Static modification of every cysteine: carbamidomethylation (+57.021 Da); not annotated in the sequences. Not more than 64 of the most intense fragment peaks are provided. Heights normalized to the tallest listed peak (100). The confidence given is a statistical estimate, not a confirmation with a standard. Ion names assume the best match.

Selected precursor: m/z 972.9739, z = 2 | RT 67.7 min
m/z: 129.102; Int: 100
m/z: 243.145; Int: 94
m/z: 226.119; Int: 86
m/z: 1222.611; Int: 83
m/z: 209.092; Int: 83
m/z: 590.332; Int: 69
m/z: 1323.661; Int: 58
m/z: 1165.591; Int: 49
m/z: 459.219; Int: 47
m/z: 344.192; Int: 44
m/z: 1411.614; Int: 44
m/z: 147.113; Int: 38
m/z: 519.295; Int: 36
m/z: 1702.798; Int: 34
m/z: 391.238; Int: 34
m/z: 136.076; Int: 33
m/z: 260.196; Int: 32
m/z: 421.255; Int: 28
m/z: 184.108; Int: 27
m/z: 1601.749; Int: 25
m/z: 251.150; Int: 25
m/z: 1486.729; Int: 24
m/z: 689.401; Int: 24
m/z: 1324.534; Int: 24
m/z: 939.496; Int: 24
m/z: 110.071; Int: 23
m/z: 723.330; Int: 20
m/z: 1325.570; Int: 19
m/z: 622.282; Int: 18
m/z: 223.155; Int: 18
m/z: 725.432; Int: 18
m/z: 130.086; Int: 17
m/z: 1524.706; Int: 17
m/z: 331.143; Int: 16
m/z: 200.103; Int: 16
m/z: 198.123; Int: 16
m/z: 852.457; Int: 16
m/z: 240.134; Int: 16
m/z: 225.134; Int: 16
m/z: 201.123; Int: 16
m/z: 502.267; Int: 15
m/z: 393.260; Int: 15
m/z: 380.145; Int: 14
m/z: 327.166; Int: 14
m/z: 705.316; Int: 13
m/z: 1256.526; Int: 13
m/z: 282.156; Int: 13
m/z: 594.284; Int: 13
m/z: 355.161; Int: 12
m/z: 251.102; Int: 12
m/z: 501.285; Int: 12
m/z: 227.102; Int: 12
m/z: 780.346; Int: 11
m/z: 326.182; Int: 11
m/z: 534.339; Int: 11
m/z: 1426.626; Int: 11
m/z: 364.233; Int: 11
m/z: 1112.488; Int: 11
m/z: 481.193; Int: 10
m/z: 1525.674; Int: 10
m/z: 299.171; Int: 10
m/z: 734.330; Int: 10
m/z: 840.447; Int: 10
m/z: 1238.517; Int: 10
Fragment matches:
129.10: y1-H2O
243.15: b2
226.12: b2-NH3
1222.61: y11
209.09: int. PE-H2O
590.33: y5
1323.66: y12
1165.59: y10
459.22: b4
344.19: b3
147.11: y1
519.30: y4
1702.80: y15
391.24: y3
136.08: imm. Y
260.20: y2
1601.75: y14
1486.73: y13
689.40: y6
939.50: y8
723.33: b6
622.28: b5
130.09: y1-NH3
331.14: int. AQM
200.10: int. AQ
852.46: y7
225.13: b2-H2O
502.27: y4-NH3
380.15: int. TDY
327.17: b3-NH3
705.32: b6-H2O
594.28: a5
251.10: int. SY
501.29: y4-H2O
227.10: int. PE
780.35: b7
326.18: b3-H2O
481.19: int. TDYT
299.17: int. VAQ
Top hit: NKTDYTGPESYVAQMIK, 99%
Elemental formula: C85H133N21O29S; Precursor error: +1.7 ppm; Matched intensity: 75%; Protein match: Inositol 1,4,5-trisphosphate-gated calcium channel ITPR3 (ITPR3, Q14573); Taxon: Homo sapiens; Neutral mass: 1943.933 Da; Order not fixed by the main ion series: N1-K2, P8-E9

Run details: The origin of the sample is Homo sapiens. Sample conditions: clinical group: histologically normal; time: adult; material: testis; extract: basic reversed-phase peptide fractionation; method: basic reversed-phase fractionation, LTQ Orbitrap Elite; fraction: 14. Proteins were subjected to digestion with trypsin. Fragmentation = HCD.